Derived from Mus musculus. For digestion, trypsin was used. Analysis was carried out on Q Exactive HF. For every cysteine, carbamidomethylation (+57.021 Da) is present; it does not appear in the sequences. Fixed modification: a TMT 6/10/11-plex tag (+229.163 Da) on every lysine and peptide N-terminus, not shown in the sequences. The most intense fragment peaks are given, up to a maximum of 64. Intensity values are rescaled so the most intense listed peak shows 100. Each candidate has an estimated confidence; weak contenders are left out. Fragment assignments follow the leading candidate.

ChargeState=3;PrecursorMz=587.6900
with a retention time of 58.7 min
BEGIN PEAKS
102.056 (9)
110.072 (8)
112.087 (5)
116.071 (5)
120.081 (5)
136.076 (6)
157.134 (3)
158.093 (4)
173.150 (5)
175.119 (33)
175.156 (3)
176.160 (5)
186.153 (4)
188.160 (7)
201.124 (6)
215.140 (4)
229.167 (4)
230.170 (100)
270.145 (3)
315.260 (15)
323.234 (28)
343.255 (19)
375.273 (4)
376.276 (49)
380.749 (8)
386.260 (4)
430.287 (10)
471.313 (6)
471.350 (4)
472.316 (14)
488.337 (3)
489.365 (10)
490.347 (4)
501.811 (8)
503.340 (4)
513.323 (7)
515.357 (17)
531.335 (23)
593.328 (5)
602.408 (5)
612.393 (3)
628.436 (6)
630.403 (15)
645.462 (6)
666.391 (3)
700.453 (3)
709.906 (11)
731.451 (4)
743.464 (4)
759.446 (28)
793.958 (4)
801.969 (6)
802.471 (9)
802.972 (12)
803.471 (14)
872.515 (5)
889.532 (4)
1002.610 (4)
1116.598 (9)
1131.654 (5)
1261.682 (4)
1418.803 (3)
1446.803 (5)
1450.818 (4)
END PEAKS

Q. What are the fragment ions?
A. immonium E (102.056), immonium R-NH3 (112.087), y1-NH3 (158.093), y1 (175.119), int TV (201.124), intact tag (230.170), a1 (315.260), y3^2 (323.234), b1 (343.255), y4^2 (380.749), b2 (430.287), int LK (471.350), y6^2 (501.811), a3 (503.340), b3-H2O (513.323), b3 (531.335), a4 (602.408), b4-H2O (612.393), y3-NH3 (628.436), b4 (630.403), y3 (645.462), y9^2 (666.391), y10^2 (709.906), a5 (731.451), y4-NH3 (743.464), b5 (759.446), y5 (889.532), y6 (1002.610), b8 (1116.598), y7 (1131.654), y10 (1418.803)

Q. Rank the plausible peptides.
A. ISTVELEDLKR - 99%

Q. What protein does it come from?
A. Asporin (Aspn, Q99MQ4), residues 246 to 256.

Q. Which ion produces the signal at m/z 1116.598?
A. Peak m/z 1116.598 -> b8: the first 8 residues (ISTVELED), charge 1+.

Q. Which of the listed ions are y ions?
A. y1, y3, y4, y5, y6, y7, y9 and y10.

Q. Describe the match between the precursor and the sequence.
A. +1.8 ppm, based on a calculated m/z of 587.6889.